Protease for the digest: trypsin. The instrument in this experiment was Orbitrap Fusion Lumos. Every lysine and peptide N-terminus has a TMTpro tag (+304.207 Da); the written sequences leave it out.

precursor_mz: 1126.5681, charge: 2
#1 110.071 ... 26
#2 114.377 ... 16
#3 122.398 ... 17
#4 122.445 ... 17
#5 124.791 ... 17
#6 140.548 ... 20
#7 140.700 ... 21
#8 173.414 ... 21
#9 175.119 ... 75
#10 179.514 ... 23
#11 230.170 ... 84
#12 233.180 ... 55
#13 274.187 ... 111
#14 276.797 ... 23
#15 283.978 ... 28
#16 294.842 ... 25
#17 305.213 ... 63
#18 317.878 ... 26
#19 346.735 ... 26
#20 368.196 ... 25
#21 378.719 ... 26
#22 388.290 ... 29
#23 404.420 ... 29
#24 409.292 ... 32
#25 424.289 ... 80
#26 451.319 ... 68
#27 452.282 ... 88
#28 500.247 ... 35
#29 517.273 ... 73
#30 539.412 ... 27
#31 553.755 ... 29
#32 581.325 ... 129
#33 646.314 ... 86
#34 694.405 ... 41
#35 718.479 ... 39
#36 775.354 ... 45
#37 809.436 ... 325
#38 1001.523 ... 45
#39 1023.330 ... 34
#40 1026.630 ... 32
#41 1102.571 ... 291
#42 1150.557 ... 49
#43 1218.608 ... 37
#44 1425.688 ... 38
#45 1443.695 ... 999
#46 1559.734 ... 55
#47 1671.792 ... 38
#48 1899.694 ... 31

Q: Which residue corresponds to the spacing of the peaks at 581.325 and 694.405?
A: Gap 113.080: leucine or isoleucine (L/I), residue mass 113.084.

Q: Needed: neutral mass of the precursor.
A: Computed: 2251.122 Da. Method: (m/z − 1.00728) × 2.

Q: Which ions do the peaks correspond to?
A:
ion	m/z
y1+	175.119
y2+	274.187
y4+	517.273
y5+	646.314
y6+	775.354
y8+	1001.523
y9+	1102.571
y12+	1443.695
y14+	1671.792
b1+	452.282
b2+	581.325
b3+	694.405
b4+	809.436
b7+	1150.557
y4-NH3+	500.247
y12-H2O+	1425.688
a1+	424.289
tag ion	305.213

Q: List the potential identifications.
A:
  FELDPEDTLLEENEVR - very strong

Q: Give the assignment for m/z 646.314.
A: That's y5+ at m/z 646.314, in other words the last 5 residues (ENEVR), charge 1+.

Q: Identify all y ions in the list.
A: y1, y2, y4, y5, y6, y8, y9, y12 and y14.

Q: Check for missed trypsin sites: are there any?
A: Zero.

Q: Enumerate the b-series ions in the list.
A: b1, b2, b3, b4 and b7.